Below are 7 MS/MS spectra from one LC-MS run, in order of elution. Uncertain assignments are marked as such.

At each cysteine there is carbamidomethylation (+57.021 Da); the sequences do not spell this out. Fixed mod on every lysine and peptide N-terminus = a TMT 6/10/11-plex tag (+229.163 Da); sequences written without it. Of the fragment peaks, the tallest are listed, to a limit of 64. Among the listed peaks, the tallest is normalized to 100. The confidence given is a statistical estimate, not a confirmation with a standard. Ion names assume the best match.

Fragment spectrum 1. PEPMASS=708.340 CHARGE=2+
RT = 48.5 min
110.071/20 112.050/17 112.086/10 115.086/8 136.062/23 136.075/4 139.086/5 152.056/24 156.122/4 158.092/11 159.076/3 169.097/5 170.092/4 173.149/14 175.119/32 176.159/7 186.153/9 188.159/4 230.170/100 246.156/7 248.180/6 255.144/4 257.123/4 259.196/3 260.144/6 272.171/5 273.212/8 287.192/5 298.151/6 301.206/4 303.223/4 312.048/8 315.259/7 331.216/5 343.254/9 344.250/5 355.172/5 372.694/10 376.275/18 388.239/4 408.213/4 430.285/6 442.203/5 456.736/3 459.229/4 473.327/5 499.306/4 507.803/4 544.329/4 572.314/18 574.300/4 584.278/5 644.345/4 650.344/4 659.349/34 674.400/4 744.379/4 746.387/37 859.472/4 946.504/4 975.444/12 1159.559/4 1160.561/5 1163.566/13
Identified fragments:
y1 +R	175.119
y2 +A	246.156
b1 +I	343.254
b2 +S	430.285
b3 +N	544.329
b5 +SD	746.387
b6 +L	859.472
b7 +S	946.504
y1-NH3	158.092
y5-H3PO4	459.229
y6-H3PO4	572.314
y10-H3PO4	975.444
a1	315.259
parent-H3PO4++	659.349
imm(R-NH3)	112.086
tag ion	230.170
Top hit: ISNSDLSGS[Phospho]AR
Chance of being right: 0.60
Alternatives: ISNSDLS[Phospho]GSAR (0.35)
The fragments leave the site open.
Measured neutral mass: 1414.665 Da

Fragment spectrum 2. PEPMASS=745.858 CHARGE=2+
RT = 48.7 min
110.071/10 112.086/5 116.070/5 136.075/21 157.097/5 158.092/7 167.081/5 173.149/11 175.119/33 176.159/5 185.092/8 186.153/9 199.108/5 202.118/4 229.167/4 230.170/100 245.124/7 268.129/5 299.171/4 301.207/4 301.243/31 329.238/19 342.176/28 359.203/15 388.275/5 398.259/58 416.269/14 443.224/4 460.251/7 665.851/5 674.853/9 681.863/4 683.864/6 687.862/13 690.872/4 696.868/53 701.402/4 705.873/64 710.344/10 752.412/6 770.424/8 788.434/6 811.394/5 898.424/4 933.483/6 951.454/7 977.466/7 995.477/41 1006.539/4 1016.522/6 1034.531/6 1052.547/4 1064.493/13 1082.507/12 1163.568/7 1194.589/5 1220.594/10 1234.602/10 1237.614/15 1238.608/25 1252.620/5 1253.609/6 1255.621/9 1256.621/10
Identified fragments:
y1 +R	175.119
y3 +PS	359.203
y4 +T	460.251
y6 +SY	710.344
y7 +T	811.394
y8 +S	898.424
y9 +P	995.477
b1 +V	329.238
y1-NH3	158.092
y2-NH3	245.124
y3-NH3	342.176
y4-NH3	443.224
y9-H2O	977.466
y10-H3PO4	1064.493
b2-H3PO4	398.259
b6-H3PO4	770.424
b7-H3PO4	933.483
b8-H3PO4	1034.531
a1	301.243
parent-H3PO4++	696.868
PS-CO internal	157.097
PS-H2O internal	167.081
PS internal	185.092
TP internal	199.108
imm(R-NH3)	112.086
imm(Y)	136.075
tag ion	230.170
Top hit: VS[Phospho]PSTSYTPSR
Chance of being right: 0.99
Calculated mass: 1489.7017 Da; Backbone bonds with an ion: 8 of 10; Measured neutral mass: 1489.701 Da

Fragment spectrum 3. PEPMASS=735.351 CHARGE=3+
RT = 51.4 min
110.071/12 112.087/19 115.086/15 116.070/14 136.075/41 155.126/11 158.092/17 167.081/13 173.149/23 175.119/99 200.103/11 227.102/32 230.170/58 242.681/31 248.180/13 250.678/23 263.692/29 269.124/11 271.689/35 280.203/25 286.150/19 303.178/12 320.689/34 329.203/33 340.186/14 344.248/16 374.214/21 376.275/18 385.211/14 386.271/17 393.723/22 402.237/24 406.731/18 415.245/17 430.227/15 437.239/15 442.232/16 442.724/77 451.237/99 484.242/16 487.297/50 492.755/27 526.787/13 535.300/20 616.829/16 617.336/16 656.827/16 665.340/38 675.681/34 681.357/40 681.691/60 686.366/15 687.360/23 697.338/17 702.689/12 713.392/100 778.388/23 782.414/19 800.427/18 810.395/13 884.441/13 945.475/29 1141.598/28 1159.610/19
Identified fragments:
y1 +R	175.119
y2 +Q	303.178
y3 +A	374.214
y4 +L	487.297
y6 +PE	713.392
b1 +R	386.271
b2++ +R	271.689
b3++ +D	329.203
b4++ +E	393.723
b5++ +D	451.237
y1-NH3	158.092
y2-NH3	286.150
y7-H3PO4	782.414
y8-H3PO4	945.475
b3-NH3++	320.689
b4-NH3++	385.211
b5-NH3	884.441
b5-H2O++	442.232
b5-NH3++	442.724
b9-H3PO4++	697.338
parent-H3PO4+++	702.689
AQ internal	200.103
PE internal	227.102
PEL internal	340.186
imm(R-NH3)	112.087
imm(Y)	136.075
tag ion	230.170
Top hit: RRDEDM[Oxidation]LYS[Phospho]PELAQR
Chance of being right: 0.99
Calculated mass: 2203.0296 Da; Backbone bonds with an ion: 10 of 14; Measured neutral mass: 2203.031 Da

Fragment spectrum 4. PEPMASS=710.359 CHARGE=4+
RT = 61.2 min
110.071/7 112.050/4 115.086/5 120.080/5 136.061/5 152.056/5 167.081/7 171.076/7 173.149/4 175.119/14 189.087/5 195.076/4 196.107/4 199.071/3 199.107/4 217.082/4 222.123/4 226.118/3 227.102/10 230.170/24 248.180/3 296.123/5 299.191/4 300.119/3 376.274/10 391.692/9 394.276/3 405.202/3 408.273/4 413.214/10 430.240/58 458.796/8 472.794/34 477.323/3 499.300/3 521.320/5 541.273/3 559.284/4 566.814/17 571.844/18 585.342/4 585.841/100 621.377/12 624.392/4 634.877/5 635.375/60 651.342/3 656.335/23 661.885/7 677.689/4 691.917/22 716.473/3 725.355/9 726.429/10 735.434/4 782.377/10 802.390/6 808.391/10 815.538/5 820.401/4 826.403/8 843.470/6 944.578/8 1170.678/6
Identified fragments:
y1 +R	175.119
y4 +PGT	430.240
y5 +E	559.284
y6 +P	656.335
b2 +EK	716.473
b3 +V	815.538
b3++	408.273
b4 +E	944.578
b4++	472.794
b5++ +P	521.320
b6 +E	1170.678
b6++	585.841
b7++ +V	635.375
b8++ +L	691.917
b9++ +S	735.434
b11++ +TD	843.470
y4-NH3	413.214
y5-H2O	541.273
y7-H3PO4	725.355
y8-H3PO4	826.403
b9-H2O++	726.429
ST-H2O internal	171.076
ST internal	189.087
TD-H2O internal	199.071
EP-CO internal	199.107
TD internal	217.082
EP internal	227.102
tag ion	230.170
Top hit: EKVEPEVLSTDTQTS[Phospho]PEPGTR
Chance of being right: 0.95
Calculated mass: 2837.4101 Da; Backbone bonds with an ion: 13 of 20; Measured neutral mass: 2837.407 Da

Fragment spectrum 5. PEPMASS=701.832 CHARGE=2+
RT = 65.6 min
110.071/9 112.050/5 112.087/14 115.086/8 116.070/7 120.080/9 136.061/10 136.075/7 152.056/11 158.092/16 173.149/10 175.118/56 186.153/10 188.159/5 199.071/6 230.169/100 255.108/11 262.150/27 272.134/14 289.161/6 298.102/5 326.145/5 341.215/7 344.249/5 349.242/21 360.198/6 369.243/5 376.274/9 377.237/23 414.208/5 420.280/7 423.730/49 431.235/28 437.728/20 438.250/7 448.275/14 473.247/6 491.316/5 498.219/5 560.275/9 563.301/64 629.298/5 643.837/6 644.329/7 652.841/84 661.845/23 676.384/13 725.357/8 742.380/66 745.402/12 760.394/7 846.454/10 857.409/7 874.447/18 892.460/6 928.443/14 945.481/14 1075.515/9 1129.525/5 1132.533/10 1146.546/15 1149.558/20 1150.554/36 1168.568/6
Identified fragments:
y1 +R	175.118
y2 +N	289.161
y3 +A	360.198
y4 +A	431.235
y5 +E	560.275
b1 +F	377.237
b2 +A	448.275
b3 +D	563.301
b4 +L	676.384
y1-NH3	158.092
y2-NH3	272.134
y4-NH3	414.208
y6-H3PO4	629.298
y7-H3PO4	742.380
y8-H3PO4	857.409
y9-H3PO4	928.443
b5-H3PO4	745.402
b6-H3PO4	874.447
b7-H3PO4	945.481
a1	349.242
a2	420.280
parent-H3PO4++	652.841
imm(R-NH3)	112.087
imm(F)	120.080
tag ion	230.169
Top hit: FADLS[Phospho]EAANR
Chance of being right: 0.99
Calculated mass: 1401.6492 Da; Backbone bonds with an ion: 9 of 9; Measured neutral mass: 1401.649 Da

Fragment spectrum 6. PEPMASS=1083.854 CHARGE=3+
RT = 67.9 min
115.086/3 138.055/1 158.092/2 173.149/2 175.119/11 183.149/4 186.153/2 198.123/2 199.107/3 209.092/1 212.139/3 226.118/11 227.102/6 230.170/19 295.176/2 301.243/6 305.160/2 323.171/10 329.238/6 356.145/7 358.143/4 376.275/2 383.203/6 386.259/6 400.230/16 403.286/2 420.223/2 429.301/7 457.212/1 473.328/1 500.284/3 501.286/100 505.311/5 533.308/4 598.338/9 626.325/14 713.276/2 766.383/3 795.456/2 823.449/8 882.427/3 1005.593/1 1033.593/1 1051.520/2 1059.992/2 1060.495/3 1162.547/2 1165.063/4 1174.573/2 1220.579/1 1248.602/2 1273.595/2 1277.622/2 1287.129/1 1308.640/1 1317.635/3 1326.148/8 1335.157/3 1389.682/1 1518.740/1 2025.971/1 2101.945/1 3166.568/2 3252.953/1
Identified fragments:
y1 +R	175.119
y3 +PQ	400.230
y5 +PE	626.325
b1 +V	329.238
b2 +G	386.259
b3 +D	501.286
b4 +P	598.338
b6 +PQ	823.449
b8 +PL	1033.593
y1-NH3	158.092
y3-NH3	383.203
y7-H3PO4	766.383
y9-H3PO4	1051.520
y16-H3PO4++	882.427
y19-H3PO4++	1059.992
y21-H3PO4++	1165.063
y23-H3PO4++	1277.622
y24-H3PO4++	1326.148
a1	301.243
a6	795.456
a8	1005.593
PQ-CO internal	198.123
PE-CO internal	199.107
PE-H2O internal	209.092
PQ internal	226.118
PE internal	227.102
PPQ internal	323.171
PEE internal	356.145
EPM internal	358.143
PPQP internal	420.223
PMEV internal	457.212
PPQPL internal	533.308
PEEPME internal	713.276
tag ion	230.170
y19-H3PO4++ iso1	1060.495
Top hit: VGDPPQPLPEEPMEVQGAERAS[Phospho]PEPQR
Chance of being right: 0.90
Calculated mass: 3248.5376 Da; Backbone bonds with an ion: 9 of 26; Measured neutral mass: 3248.540 Da

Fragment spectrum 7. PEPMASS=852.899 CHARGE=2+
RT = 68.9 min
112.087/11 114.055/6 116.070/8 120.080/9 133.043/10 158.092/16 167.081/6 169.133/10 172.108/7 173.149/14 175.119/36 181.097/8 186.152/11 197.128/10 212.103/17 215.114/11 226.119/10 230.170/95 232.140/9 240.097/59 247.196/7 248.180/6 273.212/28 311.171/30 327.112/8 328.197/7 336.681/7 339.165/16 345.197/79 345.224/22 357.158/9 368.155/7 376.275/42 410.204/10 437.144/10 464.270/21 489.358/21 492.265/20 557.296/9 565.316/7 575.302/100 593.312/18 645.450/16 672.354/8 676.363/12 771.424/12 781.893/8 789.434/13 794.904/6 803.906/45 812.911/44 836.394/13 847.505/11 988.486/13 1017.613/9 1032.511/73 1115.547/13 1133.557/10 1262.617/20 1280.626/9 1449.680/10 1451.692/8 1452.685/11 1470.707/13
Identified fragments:
y1 +R	175.119
y2 +G	232.140
y3 +L	345.224
y6 +TTE	676.363
y7 +C	836.394
y9 +PV	1032.511
b1 +D	345.197
b2 +F	492.265
y1-NH3	158.092
y2-NH3	215.114
y3-NH3	328.197
y10-H3PO4	1115.547
b3-H3PO4	575.302
b4-H3PO4	672.354
b5-H3PO4	771.424
b8-H3PO4	1133.557
a2	464.270
parent-H3PO4++	803.906
PV-CO internal	169.133
PV internal	197.128
PVC internal	357.158
imm(R-NH3)	112.087
imm(F)	120.080
imm(C(cam))	133.043
tag ion	230.170
Top hit: DFT[Phospho]PVCTTELGR
Chance of being right: 0.99
Calculated mass: 1703.7793 Da; Backbone bonds with an ion: 8 of 11; Measured neutral mass: 1703.783 Da

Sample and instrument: Organism: Homo sapiens. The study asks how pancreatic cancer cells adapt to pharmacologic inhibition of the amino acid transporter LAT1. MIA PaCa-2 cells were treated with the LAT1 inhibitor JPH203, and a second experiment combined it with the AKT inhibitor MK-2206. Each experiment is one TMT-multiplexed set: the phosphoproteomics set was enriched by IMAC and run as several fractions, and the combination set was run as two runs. The protease here was trypsin. The instrument was Q Exactive.